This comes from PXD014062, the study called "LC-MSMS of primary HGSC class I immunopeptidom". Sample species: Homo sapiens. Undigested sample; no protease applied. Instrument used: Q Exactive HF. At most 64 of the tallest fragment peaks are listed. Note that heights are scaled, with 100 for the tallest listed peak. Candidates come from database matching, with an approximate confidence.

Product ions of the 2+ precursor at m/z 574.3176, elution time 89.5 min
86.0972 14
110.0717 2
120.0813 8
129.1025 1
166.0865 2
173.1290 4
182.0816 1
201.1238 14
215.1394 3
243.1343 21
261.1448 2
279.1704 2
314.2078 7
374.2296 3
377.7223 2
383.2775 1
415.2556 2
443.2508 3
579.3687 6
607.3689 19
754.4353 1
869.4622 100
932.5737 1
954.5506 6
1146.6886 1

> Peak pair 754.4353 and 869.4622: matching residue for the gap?
Gap 115.0269: aspartate (D), residue mass 115.0269.

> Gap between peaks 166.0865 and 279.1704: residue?
Delta = 113.0839; match: leucine or isoleucine (L/I) (residue mass 113.0841).

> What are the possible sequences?
RIISHFDIF
P(correct): 99%

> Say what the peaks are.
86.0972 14 immonium L/I
110.0717 2 immonium H
120.0813 8 immonium F
129.1025 1 n/a
166.0865 2 y1
173.1290 4 internal IS-CO
182.0816 1 n/a
201.1238 14 internal IS
215.1394 3 n/a
243.1343 21 n/a
261.1448 2 n/a
279.1704 2 y2
314.2078 7 internal IIS
374.2296 3 n/a
377.7223 2 b6++
383.2775 1 b3
415.2556 2 n/a
443.2508 3 n/a
579.3687 6 n/a
607.3689 19 b5
754.4353 1 b6
869.4622 100 b7
932.5737 1 n/a
954.5506 6 n/a
1146.6886 1 n/a

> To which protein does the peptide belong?
Phosphatidylserine synthase 1 (PTDSS1, P48651), residues 160 to 168.

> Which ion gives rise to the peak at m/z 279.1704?
The peak at m/z 279.1704 comes from y2, that is, the last 2 residues (IF), charge 1+.